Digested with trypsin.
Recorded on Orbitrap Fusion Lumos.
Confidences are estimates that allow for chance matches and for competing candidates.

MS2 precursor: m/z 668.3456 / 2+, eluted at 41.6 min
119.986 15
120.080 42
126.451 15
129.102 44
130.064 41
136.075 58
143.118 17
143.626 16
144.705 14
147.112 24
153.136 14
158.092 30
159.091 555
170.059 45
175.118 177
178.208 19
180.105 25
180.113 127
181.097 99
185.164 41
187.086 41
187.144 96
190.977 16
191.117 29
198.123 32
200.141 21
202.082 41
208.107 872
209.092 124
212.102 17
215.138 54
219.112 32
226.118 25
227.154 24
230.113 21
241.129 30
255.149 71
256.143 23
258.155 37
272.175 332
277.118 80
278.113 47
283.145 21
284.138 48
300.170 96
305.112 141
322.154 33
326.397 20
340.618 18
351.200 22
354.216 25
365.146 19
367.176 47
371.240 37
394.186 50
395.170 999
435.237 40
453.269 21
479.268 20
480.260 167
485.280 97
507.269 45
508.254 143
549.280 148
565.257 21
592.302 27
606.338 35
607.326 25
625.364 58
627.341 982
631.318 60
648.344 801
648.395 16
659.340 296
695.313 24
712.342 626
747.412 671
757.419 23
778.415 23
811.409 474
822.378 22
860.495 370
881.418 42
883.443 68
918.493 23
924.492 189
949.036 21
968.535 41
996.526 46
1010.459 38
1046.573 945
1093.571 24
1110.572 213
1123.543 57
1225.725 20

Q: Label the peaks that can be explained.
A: 175.118 [y1 +R], 322.154 [y2 +M(+15.99)], 435.237 [y3 +L], 549.280 [y4 +N], 712.342 [y5 +Y], 811.409 [y6 +V], 924.492 [y7 +L], 1110.572 [y8 +W], 226.118 [b2 +QP], 158.092 [y1-NH3], 258.155 [y2-CH4SO], 371.240 [y3-CH4SO], 485.280 [y4-CH4SO], 648.344 [y5-CH4SO], 695.313 [y5-NH3], 747.412 [y6-CH4SO], 860.495 [y7-CH4SO], 1046.573 [y8-CH4SO], 208.107 [b2-H2O], 209.092 [b2-NH3], 394.186 [b3-H2O], 395.170 [b3-NH3], 507.269 [b4-H2O], 508.254 [b4-NH3], 606.338 [b5-H2O], 607.326 [b5-NH3], 883.443 [b7-H2O], 996.526 [b8-H2O], 198.123 [a2], 659.340 [precursor-H2O(2+)], 256.143 [PW-CO internal], 272.175 [WL-CO internal], 278.113 [YN internal], 284.138 [PW internal], 300.170 [WL internal], 136.075 [imm Y], 159.091 [imm W]

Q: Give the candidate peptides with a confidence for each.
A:
- QPWLVYNLM(+15.99)R (prob. 99%)

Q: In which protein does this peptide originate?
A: Cytochrome bd ubiquinol oxidase, subunit I (Fjoh_4879, A5FA90), residues 398 to 407.

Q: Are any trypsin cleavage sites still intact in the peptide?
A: Zero missed sites.

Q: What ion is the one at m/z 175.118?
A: The ion observed at m/z 175.118 is y1. It represents the last residue (R), charge 1+.